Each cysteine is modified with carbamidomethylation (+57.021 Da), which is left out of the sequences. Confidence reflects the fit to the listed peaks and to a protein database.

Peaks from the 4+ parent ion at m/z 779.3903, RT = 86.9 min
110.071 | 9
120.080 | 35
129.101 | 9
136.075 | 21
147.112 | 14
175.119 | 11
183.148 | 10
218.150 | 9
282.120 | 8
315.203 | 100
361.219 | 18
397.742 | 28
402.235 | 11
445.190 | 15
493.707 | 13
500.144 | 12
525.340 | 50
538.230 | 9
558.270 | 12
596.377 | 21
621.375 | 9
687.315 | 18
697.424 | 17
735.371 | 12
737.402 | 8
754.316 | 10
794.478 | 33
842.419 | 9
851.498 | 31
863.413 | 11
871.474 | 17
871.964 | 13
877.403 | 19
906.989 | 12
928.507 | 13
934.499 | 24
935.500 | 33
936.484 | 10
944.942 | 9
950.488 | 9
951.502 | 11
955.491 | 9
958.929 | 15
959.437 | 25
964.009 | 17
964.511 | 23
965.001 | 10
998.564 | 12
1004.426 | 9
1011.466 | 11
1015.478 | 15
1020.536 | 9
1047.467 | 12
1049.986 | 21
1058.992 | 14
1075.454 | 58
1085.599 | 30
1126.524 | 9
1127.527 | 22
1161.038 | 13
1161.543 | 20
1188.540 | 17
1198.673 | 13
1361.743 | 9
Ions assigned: 147.112 y1 +K, 218.150 y2 +A, 315.203 y3 +P, 525.340 y5 +PI, 596.377 y6 +A, 697.424 y7 +T, 794.478 y8 +P, 397.742 y8++, 851.498 y9 +G, 998.564 y10 +F, 1085.599 y11 +S, 1198.673 y12 +I, 1361.743 y13 +Y, 871.474 y17++, 906.989 y18++ +A, 964.009 y19++ +N, 754.316 b6, 1004.426 b8 +YS, 1075.454 b9 +A, 538.230 b9++, 1188.540 b10 +L, 687.315 b12++ +NA, 877.403 b16++, 958.929 b17++ +Y, 1015.478 b18++ +I, 1058.992 b19++ +S, 1161.038 b21++ +FG, 129.101 y1-H2O, 955.491 y19-NH3++, 493.707 b8-H2O++, 1049.986 b19-H2O++, 282.120 int SGH, 110.071 immonium H, 120.080 immonium F, 136.075 immonium Y, 959.437 b17++ isotope, 964.511 y19++ isotope, 1161.543 b21++ isotope
Proposed peptide: TSFRDM[Oxidation]YSALNAVSGHYISFGPTAPIPAK
P(correct): 99%
PTMs: oxidation on M6 | Elemental formula: C141H212N36O42S | Monoisotopic mass: 3113.5281 Da | Bond coverage: 18 of 28 | Protein: Photosystem II repair protein PSB27-H1, chloroplastic (KIW84_070972, A0A9D4VHL1) | Protein's organism: Pisum sativum | Observed mass: 3113.532 Da

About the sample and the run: The sample comes from Lathyrus oleraceus. Sample conditions: material: chloroplast membrane fraction; extract: sucrose gradient membrane fraction, in-gel tryptic digest. Digestion enzyme: trypsin. Instrument | Orbitrap Eclipse.